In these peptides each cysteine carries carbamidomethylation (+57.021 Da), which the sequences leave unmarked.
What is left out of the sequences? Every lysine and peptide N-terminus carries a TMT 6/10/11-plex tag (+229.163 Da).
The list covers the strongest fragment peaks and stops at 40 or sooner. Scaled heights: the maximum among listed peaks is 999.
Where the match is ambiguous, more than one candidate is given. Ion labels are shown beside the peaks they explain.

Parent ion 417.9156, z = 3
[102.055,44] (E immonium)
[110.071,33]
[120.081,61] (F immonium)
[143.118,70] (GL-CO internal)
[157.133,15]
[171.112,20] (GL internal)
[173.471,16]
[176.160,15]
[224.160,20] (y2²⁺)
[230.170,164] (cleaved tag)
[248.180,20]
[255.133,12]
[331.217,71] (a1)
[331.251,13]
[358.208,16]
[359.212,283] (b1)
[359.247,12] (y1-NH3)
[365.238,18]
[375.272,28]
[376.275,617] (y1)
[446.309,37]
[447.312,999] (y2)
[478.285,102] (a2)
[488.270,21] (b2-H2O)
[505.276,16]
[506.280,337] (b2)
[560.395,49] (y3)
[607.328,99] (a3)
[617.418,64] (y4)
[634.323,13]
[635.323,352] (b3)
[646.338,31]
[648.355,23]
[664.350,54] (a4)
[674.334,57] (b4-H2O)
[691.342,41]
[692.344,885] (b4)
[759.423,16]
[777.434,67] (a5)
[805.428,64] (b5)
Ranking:
* EFEGLAK (very high, 99%)
Modified residues: only the fixed ones
Theoretical neutral mass: 1250.7276 Da
Error: -2.1 ppm
Taxon: Chaetomium thermophilum
Observed mass: 1250.725 Da

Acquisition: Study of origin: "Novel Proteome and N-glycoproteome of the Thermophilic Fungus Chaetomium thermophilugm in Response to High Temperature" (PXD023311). The sample was obtained from Thermochaetoides thermophila. The peptides result from digestion with trypsin. Note that the data were acquired on Q Exactive Plus with HCD fragmentation.